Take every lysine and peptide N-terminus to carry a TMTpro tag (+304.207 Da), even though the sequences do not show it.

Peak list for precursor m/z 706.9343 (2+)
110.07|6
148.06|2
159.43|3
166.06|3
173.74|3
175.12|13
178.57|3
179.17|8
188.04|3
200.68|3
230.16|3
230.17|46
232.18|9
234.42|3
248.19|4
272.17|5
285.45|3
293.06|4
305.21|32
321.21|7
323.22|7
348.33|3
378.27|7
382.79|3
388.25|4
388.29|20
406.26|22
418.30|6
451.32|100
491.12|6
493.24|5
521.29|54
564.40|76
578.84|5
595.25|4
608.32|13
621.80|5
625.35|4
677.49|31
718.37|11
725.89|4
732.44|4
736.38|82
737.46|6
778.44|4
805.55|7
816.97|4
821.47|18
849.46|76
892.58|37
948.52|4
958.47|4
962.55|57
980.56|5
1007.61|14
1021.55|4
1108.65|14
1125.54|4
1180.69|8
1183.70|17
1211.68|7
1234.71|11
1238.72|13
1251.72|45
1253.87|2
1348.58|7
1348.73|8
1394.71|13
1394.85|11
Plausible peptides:
1. TDSQILK, 99%
Theoretical neutral mass: 1411.8532 Da
Precursor error: +0.6 ppm
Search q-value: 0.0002
Protein: Insulin receptor (Insr, P15208)
Residues: 717-723
Organism: Mus musculus
Peak annotations:
305.21: whole tag
378.27: a1
406.26: b1
451.32: y1
521.29: b2
564.40: y2
608.32: b3
677.49: y3
718.37: b4-H2O
736.38: b4
805.55: y4
821.47: a5
849.46: b5
892.58: y5
962.55: b6
1007.61: y6

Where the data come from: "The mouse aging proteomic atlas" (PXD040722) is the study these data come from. This one is from Mus musculus. Recorded for this sample: strain: C57BL/6J; genotype: wild type; mixed in run: ages 6, 15, 24 and 30 months. The peptides come from proteins digested with trypsin. Instrument = Orbitrap Fusion Lumos.